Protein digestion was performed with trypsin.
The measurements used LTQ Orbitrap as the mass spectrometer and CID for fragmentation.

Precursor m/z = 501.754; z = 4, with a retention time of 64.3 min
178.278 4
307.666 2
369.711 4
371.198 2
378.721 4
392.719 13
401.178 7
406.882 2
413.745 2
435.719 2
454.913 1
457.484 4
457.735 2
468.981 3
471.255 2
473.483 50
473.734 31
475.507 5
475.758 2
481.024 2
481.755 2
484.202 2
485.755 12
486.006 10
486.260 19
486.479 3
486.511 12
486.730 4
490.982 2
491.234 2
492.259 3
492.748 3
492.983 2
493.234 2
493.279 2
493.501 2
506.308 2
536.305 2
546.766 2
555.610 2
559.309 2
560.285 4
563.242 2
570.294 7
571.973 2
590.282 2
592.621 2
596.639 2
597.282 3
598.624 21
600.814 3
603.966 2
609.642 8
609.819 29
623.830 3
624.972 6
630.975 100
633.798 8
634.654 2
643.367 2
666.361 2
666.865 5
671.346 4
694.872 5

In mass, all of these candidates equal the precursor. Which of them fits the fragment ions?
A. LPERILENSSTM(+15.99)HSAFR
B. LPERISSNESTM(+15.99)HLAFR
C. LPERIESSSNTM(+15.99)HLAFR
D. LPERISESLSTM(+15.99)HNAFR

LPERIESSSNTM(+15.99)HLAFR, option C. Ion matches (b and y): 3 for A, 5 for B, 9 for C and 5 for D.

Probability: 99%
Peak assignments: 506.308 = y4, 643.367 = y5 +H, 546.766 = y9++, 590.282 = y10++ +S, 633.798 = y11++ +S, 555.610 = y14+++ +RIE, 598.624 = y15+++ +E, 630.975 = y16+++ +P, 473.483 = y16++++, 369.711 = b6++, 485.755 = prec-CH4SO++++, 473.734 = y16++++ M+1, 486.006 = prec-CH4SO++++ M+1, 486.260 = prec-CH4SO++++ M+2, 486.511 = prec-CH4SO++++ M+3